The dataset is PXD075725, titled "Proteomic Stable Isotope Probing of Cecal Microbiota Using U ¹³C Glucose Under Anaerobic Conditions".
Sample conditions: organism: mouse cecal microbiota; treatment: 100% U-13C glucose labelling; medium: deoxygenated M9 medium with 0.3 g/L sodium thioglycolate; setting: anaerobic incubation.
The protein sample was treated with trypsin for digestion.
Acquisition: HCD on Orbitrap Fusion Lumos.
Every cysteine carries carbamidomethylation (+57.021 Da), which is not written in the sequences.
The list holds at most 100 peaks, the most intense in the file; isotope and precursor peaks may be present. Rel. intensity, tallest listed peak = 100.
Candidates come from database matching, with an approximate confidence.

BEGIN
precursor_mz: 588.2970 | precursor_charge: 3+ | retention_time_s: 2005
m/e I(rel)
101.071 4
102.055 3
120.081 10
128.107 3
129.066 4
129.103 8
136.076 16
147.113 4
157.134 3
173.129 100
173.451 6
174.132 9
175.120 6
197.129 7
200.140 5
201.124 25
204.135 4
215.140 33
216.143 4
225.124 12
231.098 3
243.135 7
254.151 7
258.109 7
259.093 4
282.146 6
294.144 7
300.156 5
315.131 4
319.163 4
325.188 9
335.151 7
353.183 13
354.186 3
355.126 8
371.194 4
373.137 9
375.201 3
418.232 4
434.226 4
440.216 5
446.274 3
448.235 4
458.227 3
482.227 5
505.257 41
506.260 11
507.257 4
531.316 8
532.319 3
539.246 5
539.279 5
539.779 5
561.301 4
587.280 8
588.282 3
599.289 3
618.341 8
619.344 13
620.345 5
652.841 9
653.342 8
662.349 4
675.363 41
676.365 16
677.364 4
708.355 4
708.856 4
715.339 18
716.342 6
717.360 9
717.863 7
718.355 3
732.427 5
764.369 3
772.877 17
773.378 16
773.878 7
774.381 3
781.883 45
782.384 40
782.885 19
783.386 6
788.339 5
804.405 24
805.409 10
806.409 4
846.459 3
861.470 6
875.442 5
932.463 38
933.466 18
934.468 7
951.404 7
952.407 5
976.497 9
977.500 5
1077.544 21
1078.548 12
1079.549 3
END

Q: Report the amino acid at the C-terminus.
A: Lysine (K)

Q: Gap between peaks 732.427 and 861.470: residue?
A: Taking the difference yields 129.043, in agreement with glutamate (E), residue mass 129.043.

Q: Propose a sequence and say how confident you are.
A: TVEENITDEIGKTGEK
Chance of being right: 98%

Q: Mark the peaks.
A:
m/z 147.113: y1
m/z 434.226: y4
m/z 619.344: y6
m/z 732.427: y7
m/z 861.470: y8
m/z 976.497: y9
m/z 1077.544: y10
m/z 539.279: y10(2+)
m/z 652.841: y12(2+)
m/z 717.360: y13(2+)
m/z 781.883: y14(2+)
m/z 201.124: b2
m/z 129.103: y1-H2O
m/z 708.355: y13-H2O(2+)
m/z 708.856: y13-NH3(2+)
m/z 772.877: y14-H2O(2+)
m/z 173.129: a2
m/z 355.126: internal EEN-H2O
m/z 373.137: internal EEN
m/z 458.227: internal ENIT
m/z 102.055: immonium E
m/z 174.132: a2+i
m/z 539.779: y10(2+)+i
m/z 620.345: y6+i
m/z 653.342: y12(2+)+i
m/z 717.863: y13(2+)+i
m/z 773.378: y14-H2O(2+)+i
m/z 773.878: y14-H2O(2+)+2i
m/z 774.381: y14-H2O(2+)+3i
m/z 782.384: y14(2+)+i
m/z 782.885: y14(2+)+2i
m/z 783.386: y14(2+)+3i
m/z 977.500: y9+i
m/z 1078.548: y10+i
m/z 1079.549: y10+2i
Likely co-fragmented peptide: ELGAEGIGLCR, 2+, precursor 587.80. Ions: y1 175.120, b2 243.135, b3 300.156, y2 335.151, b4 371.194, y3 448.235, y4 505.257, y5 618.341, y6 675.363, y7 804.405, y8 875.442, y9 932.463